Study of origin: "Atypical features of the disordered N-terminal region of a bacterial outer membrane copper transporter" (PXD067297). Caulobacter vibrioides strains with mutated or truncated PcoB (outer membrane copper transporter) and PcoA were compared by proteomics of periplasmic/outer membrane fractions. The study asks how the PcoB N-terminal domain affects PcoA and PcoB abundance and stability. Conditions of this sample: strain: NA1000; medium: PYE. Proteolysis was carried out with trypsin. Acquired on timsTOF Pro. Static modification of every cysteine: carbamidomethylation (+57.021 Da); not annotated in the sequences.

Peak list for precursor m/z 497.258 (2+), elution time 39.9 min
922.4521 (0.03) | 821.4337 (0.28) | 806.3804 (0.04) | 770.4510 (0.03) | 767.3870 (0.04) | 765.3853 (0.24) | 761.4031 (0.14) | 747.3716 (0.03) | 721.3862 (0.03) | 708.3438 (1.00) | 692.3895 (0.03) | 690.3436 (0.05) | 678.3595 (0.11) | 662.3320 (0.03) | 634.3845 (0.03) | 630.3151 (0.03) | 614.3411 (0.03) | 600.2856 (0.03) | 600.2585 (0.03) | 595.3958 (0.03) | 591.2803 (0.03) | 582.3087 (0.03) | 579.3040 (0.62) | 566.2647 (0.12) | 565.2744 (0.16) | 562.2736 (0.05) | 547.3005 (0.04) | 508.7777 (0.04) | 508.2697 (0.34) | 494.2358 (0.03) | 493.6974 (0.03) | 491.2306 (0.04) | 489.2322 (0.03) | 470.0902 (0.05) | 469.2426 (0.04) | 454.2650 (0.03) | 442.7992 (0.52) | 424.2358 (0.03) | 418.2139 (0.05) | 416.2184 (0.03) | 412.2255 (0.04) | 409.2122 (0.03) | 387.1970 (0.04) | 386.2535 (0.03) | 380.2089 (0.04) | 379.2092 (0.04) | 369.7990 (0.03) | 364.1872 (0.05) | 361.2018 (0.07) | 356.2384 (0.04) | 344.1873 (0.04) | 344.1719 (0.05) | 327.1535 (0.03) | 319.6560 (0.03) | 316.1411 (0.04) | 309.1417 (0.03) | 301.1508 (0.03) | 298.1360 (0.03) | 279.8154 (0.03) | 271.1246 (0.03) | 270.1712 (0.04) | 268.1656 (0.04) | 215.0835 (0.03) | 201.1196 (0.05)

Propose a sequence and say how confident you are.
ATLEAFWR
How sure: 0.99

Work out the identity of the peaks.
y5: 708.3438
y4: 579.3040
y3: 508.2697
y6: 821.4337
y2: 361.2018
y2-NH3: 344.1719
y4-NH3: 562.2736
y5-H2O: 690.3436
y3-NH3: 491.2306
b3-H2O: 268.1656
Probably co-isolated: DISLADFGR, 2+, precursor 497.25. Ions: y3 379.2092, y4 494.2358, y5 565.2744, y6 678.3595